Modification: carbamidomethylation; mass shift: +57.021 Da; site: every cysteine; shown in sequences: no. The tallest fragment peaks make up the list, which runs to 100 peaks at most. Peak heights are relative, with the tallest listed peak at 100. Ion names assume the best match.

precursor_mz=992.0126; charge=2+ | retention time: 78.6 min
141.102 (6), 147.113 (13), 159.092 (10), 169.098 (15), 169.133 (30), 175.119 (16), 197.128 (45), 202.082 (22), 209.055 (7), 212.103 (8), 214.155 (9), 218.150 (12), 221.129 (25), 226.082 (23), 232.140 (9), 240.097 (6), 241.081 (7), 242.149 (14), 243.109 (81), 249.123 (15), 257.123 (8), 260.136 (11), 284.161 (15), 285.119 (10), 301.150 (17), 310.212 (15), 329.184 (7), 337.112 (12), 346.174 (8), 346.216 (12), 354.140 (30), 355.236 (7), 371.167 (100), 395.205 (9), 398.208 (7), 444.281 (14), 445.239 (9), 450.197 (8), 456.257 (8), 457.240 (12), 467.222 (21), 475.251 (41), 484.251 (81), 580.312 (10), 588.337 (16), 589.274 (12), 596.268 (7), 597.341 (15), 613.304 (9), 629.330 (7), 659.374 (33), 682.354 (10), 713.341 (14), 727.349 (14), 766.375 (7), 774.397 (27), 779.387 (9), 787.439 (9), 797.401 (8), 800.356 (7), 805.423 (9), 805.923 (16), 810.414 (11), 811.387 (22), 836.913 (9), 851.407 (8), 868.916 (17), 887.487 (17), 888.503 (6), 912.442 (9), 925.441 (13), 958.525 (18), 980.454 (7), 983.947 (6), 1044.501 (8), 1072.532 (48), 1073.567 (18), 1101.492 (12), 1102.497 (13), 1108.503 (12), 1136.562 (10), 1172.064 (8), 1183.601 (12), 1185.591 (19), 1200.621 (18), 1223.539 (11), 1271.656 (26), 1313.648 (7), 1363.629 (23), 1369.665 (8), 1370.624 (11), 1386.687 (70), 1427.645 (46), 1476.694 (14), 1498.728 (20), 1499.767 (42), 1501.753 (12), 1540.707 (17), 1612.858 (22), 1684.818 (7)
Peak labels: y1 (147.113) | int(QL-CO) (214.155) | y2 (218.150) | b2-NH3 (226.082) | int(QL) (242.149) | b2 (243.109) | int(QQ) (257.123) | y3-NH3 (329.184) | b3-NH3 (354.140) | int(QLI) (355.236) | b3 (371.167) | a4 (456.257) | y4-H2O (457.240) | b4-NH3 (467.222) | y4 (475.251) | b4 (484.251) | b5-NH3 (580.312) | y5 (588.337) | b5 (597.341) | y6 (659.374) | b7-NH3 (766.375) | y7 (774.397) | y8 (887.487) | y9 (958.525) | y11-NH3 (1183.601) | y11 (1200.621) | y12 (1271.656) | y13-NH3 (1369.665) | y13 (1386.687) | y14 (1499.767) | y15 (1612.858)
Shortlist:
- NQQLIDAQNALDAIEQAK, 99%
Mods: none; Molecular formula: C83H139N25O31; Precursor mass error: +1.9 ppm; Cleavages seen: 14 of 17; Neutral mass: 1982.011 Da; Order taken from the database: N1-Q2, Q8-N9, E15-Q16
Probably mixed in: TFPVIGFDQETM[+15.9949]RYPAP [z=2] - b2 (249.123) | y3 (284.161) | b3 (346.174) | y7 (851.407) | y8 (980.454) | y9 (1108.503) | y10 (1223.539) | y13 (1540.707)

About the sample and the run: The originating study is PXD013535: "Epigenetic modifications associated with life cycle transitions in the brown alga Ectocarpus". The analysed material came from Ectocarpus siliculosus. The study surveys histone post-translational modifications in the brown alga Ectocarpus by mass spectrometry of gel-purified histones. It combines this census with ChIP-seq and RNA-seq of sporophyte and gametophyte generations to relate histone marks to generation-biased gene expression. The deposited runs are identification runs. Experimental condition: strain: Ec32; material: histones from isolated nuclei; extract: acid-extracted histones, SDS-PAGE gel band, protease digest. Proteolytic enzyme: trypsin. The fragmentation method was HCD, and the measurements were made on Q Exactive HF-X.